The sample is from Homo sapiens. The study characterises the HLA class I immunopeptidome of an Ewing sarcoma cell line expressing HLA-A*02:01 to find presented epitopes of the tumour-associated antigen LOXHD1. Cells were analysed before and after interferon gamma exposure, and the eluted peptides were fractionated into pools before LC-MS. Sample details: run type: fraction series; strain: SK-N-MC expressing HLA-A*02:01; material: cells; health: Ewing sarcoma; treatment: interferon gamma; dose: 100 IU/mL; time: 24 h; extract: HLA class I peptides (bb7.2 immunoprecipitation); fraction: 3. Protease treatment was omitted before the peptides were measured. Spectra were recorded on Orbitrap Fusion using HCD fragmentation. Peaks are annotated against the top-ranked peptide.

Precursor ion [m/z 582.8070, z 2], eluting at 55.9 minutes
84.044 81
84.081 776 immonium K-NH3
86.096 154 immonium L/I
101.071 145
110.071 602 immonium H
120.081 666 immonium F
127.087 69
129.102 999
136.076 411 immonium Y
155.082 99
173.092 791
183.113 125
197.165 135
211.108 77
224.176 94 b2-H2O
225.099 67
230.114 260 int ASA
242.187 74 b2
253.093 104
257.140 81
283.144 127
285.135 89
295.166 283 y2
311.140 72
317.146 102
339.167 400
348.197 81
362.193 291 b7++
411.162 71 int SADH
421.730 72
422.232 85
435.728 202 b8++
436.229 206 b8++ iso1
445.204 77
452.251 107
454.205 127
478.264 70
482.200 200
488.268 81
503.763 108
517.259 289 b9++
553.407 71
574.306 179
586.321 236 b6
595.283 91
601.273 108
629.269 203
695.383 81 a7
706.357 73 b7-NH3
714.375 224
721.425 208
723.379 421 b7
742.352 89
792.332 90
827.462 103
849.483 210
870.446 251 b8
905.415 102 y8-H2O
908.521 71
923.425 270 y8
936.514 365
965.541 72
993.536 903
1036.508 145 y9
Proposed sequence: KLASADHFYL
Est. probability: 99%
Competing matches: none close
Intensity explained: 44%; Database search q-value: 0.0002; Source protein: Inverted formin-2 (INF2, Q27J81); Protein positions: 697-706